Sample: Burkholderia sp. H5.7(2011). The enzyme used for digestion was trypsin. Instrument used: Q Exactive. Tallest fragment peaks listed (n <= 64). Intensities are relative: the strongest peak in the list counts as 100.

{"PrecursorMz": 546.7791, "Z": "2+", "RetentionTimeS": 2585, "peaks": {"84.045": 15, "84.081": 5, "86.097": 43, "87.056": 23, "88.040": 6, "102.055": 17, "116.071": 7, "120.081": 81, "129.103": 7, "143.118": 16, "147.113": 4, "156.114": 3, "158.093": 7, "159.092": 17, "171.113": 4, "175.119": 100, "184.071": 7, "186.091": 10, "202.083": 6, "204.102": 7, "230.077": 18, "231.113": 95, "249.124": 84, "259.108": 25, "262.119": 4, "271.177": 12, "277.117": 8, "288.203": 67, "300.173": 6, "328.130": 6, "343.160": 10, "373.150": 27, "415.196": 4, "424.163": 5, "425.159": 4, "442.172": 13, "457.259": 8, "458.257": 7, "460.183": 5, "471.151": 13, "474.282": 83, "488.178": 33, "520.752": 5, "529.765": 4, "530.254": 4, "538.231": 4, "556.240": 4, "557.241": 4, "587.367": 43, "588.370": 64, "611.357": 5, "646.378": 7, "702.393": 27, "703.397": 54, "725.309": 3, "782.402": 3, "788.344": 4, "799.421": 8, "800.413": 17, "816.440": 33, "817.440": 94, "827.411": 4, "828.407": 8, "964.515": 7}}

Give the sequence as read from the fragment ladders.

Neutral mass 1091.544 Da (precursor m/z 546.7791, 2+).

Series: y; read from: C-terminus; start: water plus a proton (19.018):
y1 175.119: +156.101 = R
y2 288.203: +113.084 = L/I
y3 474.282: +186.079 = W
y4 587.367: +113.085 = L/I
y5 702.393: +115.026 = D
y6 816.440: +114.047 = N
MH+ exceeds the last y ion by 276.11, corresponding to tentatively E + F, order unknown

Combined: [gap 276.11]NDLWLR. These steps give only the mass of each gap. Mass does not tell L from I, so L stands for either.

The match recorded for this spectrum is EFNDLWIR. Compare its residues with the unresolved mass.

276.11: EF, 276.111 by calculation
Its calculated mass is 1091.540 Da, and the precursor gives 1091.544.

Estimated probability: 99%
Fragment ions: immonium E-H2O (84.045), immonium L/I (86.097), immonium N (87.056), immonium D (88.040), a1 (102.055), immonium F (120.081), y1-NH3 (158.093), immonium W (159.092), y1 (175.119), int. ND-CO (202.083), int. ND (230.077), a2 (249.124), b2-H2O (259.108), int. FN (262.119), y2-NH3 (271.177), b2 (277.117), y2 (288.203), int. LW (300.173), int. NDL (343.160), b3-H2O (373.150), int. DLW (415.196), y3-NH3 (457.259), y3 (474.282), b4-H2O (488.178), y4 (587.367), y5 (702.393), y6 (816.440)